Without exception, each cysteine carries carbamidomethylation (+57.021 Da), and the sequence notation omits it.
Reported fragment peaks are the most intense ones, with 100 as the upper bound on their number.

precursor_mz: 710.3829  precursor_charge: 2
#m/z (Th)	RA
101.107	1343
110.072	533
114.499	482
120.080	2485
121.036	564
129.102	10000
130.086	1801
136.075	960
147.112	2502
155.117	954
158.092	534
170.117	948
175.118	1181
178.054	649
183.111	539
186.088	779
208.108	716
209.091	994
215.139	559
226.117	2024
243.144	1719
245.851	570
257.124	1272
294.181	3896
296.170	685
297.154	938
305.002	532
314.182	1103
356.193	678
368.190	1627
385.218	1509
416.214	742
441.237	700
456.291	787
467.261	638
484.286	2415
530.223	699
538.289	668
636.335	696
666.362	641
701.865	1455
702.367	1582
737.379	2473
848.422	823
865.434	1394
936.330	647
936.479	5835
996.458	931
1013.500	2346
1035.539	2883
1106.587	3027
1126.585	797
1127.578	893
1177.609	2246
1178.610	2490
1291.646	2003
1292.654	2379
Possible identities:
  KNAAVAQTNDIFK | confident, 99%
Mass error: -0.4 ppm
Matched intensity: 85%
Bonds covered: 11 of 12
Residues whose order the peaks leave open: N9-D10
Peak annotations: {"y1": 147.112, "y2": 294.181, "y5": 636.335, "y6": 737.379, "y7": 865.434, "y8": 936.479, "y9": 1035.539, "y10": 1106.587, "y11": 1177.609, "y12": 1291.646, "b2": 243.144, "b3": 314.182, "b4": 385.218, "b5": 484.286, "b10": 1013.500, "b11": 1126.585, "y1-H2O": 129.102, "y1-NH3": 130.086, "y7-NH3": 848.422, "b2-NH3": 226.117, "b3-H2O": 296.170, "b3-NH3": 297.154, "b4-NH3": 368.190, "b5-NH3": 467.261, "b6-NH3": 538.289, "b7-NH3": 666.362, "b10-NH3": 996.458, "a1": 101.107, "a5": 456.291, "precursor-NH3 2+": 701.865, "internal NA-CO": 158.092, "internal NA": 186.088, "internal NAA": 257.124, "internal NAAV": 356.193, "imm F": 120.080, "precursor-NH3 2+ iso1": 702.367, "b11 iso1": 1127.578, "y11 iso1": 1178.610, "y12 iso1": 1292.654}

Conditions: Experimental condition: organism: bacterioplankton community (unclassified bacteria); material: seawater, 0.2-3 µm filter fraction (free-living bacteria); setting: coastal North Sea, 1 m depth, spring phytoplankton bloom; time: sampling day 7; time of day: 9 pm (late); fraction: gel slice 19. Enzyme: trypsin. Setup: Q Exactive, HCD.